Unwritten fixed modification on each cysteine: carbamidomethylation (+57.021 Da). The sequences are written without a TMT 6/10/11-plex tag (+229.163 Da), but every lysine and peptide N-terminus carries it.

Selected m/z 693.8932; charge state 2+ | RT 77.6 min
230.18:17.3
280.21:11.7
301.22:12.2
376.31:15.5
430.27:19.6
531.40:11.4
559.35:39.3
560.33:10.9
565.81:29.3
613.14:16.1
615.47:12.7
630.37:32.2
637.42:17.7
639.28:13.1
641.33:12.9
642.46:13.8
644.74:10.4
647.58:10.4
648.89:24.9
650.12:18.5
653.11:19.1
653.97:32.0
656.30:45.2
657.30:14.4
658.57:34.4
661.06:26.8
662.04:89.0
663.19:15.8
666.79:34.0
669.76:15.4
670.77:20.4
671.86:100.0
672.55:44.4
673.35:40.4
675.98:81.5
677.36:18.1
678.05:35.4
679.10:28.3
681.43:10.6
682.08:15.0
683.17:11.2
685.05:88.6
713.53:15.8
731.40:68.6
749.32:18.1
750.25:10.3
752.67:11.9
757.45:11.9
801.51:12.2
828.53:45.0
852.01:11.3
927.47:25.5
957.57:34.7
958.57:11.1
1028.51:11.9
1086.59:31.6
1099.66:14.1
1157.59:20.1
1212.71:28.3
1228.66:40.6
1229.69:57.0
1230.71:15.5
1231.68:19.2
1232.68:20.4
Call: AEEATPVTALR, probability 0.99
Modified residues: only the fixed ones
Elemental formula: C57[13C]4H104N15[15N]O20
Theoretical neutral mass: 1385.7717 Da
Mass error: +0.1 ppm
Precursor neutral mass: 1385.772 Da
Order taken from the database: none
Identified fragments:
280.21: y(5)^2+
656.30: y(6)
757.45: y(7)
828.53: y(8)
957.57: y(9)
1086.59: y(10)
301.22: b(1)
430.27: b(2)
630.37: b(4)
731.40: b(5)
927.47: b(7)
1028.51: b(8)
1099.66: b(9)
1212.71: b(10)
531.40: a(3)
559.35: y(5) or b(3)
685.05: precursor-H2O^2+
657.30: y(6) iso1
958.57: y(9) iso1

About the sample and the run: Taxonomy: Mus musculus. Protease used: trypsin. Which instrument and fragmentation? Orbitrap Fusion Lumos and CID. The fragment scans are low resolution (about ±0.5 m/z).